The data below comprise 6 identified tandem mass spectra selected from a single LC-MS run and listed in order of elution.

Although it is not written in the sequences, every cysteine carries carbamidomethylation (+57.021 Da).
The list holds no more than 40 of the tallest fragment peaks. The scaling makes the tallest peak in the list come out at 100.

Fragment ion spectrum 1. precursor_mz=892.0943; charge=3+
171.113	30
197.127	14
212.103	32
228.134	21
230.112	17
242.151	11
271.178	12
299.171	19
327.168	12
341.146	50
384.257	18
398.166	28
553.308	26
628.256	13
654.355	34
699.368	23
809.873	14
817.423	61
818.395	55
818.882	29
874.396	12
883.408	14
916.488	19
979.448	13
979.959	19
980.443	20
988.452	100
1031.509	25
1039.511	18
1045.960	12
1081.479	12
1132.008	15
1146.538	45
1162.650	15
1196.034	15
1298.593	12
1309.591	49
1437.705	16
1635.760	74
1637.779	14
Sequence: LGLGATADPNEPTQYDDVYTSYRK (confidence 0.99)
Modifications: none
Backbone bonds with an ion: 14 of 23
Measured neutral mass: 2673.261 Da
Order taken from the database: L1-G2, G4-A5, P9-E11, P12-Q14, S21-K24
Peak assignments:
171.113	b2
212.103	internal PN
228.134	internal GLG
230.112	internal TQ
242.151	internal LGA
299.171	internal GLGA
327.168	internal PTQ
341.146	internal PNE
398.166	internal ADPN
553.308	y4
654.355	y5
699.368	b8
809.873	y13-NH3(2+)
817.423	y6
818.395	y13(2+)
874.396	y14-NH3(2+)
916.488	y7
979.448	y16-H2O(2+)
988.452	y16(2+)
1031.509	y8
1039.511	b11
1045.960	y17(2+)
1081.479	y18(2+)
1132.008	y19(2+)
1146.538	y9
1196.034	y21(2+)
1309.591	y10
1635.760	y13

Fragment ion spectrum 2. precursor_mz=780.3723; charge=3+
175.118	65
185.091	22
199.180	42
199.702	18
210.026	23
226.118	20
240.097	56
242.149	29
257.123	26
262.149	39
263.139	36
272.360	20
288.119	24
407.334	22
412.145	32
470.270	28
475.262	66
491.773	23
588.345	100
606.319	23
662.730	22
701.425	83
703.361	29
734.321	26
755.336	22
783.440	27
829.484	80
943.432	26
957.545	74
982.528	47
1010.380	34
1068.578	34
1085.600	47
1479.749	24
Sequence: EQDGYSNSEMLQQQILNVSR (confidence 0.90)
Modifications: none
Backbone bonds with an ion: 9 of 19
Measured neutral mass: 2338.095 Da
Order taken from the database: E1-E9, M10-L11, N17-V18
Peak assignments:
175.118	y1
240.097	b2-H2O
242.149	internal LQ
257.123	internal QQ
262.149	y2
412.145	b4-H2O
470.270	y8-H2O(2+)
475.262	y4
588.345	y5
701.425	y6
829.484	y7
957.545	y8
1010.380	b9
1068.578	y9-NH3
1085.600	y9

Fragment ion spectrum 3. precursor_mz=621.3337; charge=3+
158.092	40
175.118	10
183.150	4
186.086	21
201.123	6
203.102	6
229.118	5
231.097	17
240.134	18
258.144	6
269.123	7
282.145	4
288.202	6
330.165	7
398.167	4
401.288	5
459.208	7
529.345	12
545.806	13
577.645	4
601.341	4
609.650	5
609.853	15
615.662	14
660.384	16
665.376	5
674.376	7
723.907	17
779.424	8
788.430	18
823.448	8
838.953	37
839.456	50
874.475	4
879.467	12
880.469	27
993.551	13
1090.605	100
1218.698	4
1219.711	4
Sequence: NATEVEKPLGYMQLLR (confidence 0.99)
Modifications: none
Backbone bonds with an ion: 15 of 15
Measured neutral mass: 1860.979 Da
Order taken from the database: none
Peak assignments:
158.092	a2
175.118	y1
186.086	b2
201.123	internal EV-CO
203.102	internal TE-CO
229.118	internal EV
231.097	internal TE
240.134	internal EK-H2O
258.144	internal EK
269.123	b3-H2O
288.202	y2
330.165	internal TEV
398.167	b4-H2O
401.288	y3
459.208	internal TEVE
529.345	y4
545.806	y9(2+)
601.341	y10-NH3(2+)
609.853	y10(2+)
660.384	y5
674.376	y11(2+)
723.907	y12(2+)
779.424	y13-H2O(2+)
788.430	y13(2+)
823.448	y6
838.953	y14(2+)
839.456	y14(2+)+i
874.475	y15(2+)
880.469	y7
993.551	y8
1090.605	y9
1218.698	y10
1219.711	y10+i

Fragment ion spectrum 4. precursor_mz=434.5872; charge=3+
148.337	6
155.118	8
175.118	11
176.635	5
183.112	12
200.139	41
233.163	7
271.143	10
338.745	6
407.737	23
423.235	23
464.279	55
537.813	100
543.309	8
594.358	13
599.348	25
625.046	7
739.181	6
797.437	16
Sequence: NLFLSWRLPR (confidence 0.99)
Modifications: none
Backbone bonds with an ion: 5 of 9
Measured neutral mass: 1300.740 Da
Order taken from the database: S5-P9
Peak assignments:
175.118	y1
200.139	a2
407.737	y6(2+)
464.279	y7(2+)
537.813	y8(2+)
594.358	y9(2+)
797.437	y6-NH3

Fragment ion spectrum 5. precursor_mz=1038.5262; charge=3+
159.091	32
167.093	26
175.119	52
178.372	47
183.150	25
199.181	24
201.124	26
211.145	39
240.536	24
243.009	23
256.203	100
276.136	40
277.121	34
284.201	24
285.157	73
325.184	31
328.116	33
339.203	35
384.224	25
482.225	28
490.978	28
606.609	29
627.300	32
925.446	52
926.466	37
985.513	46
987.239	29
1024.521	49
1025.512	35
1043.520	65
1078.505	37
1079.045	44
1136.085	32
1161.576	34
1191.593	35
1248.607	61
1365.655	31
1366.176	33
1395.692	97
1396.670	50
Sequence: LGNVDAFQLADGLQYIFSHVGQLTGMYR (confidence 0.90)
Modifications: none
Backbone bonds with an ion: 10 of 27
Measured neutral mass: 3112.557 Da
Order taken from the database: L1-N3, D5-D11, G12-I16, G21-L23, T24-Y27
Peak assignments:
175.119	y1
285.157	b3
384.224	b4
482.225	b5-NH3
627.300	y5
925.446	y8
985.513	y17(2+)
1024.521	y9
1161.576	y10
1248.607	y11
1365.655	y24(2+)
1395.692	y12

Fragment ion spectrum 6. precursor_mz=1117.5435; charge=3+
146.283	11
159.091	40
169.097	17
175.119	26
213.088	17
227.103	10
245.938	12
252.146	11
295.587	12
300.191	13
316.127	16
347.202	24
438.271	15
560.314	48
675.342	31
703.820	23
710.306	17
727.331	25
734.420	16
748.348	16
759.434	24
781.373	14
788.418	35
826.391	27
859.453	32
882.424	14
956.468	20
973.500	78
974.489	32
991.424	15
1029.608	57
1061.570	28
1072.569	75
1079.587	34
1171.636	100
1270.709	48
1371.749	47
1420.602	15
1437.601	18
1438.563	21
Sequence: VGPETENVFDDSFWENLTVVVNALDNVTAR (confidence 0.90)
Modifications: none
Backbone bonds with an ion: 14 of 29
Measured neutral mass: 3349.609 Da
Order taken from the database: V1-N7, F9-F13, W14-L17, N26-V27, T28-A29
Peak assignments:
159.091	immonium W
175.119	y1
227.103	internal PE
300.191	internal TVV
316.127	internal WE
347.202	y3
560.314	y5
675.342	y6
710.306	b7-NH3
727.331	b7
734.420	y14-NH3(2+)
788.418	y7
826.391	b8
859.453	y8
956.468	y9-NH3
973.500	y9
1072.569	y10
1171.636	y11
1270.709	y12
1371.749	y13
1420.602	b13-NH3
1437.601	b13

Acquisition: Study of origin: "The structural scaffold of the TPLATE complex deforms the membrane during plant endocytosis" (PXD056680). The biological source of the sample is Arabidopsis thaliana. The digesting enzyme was trypsin.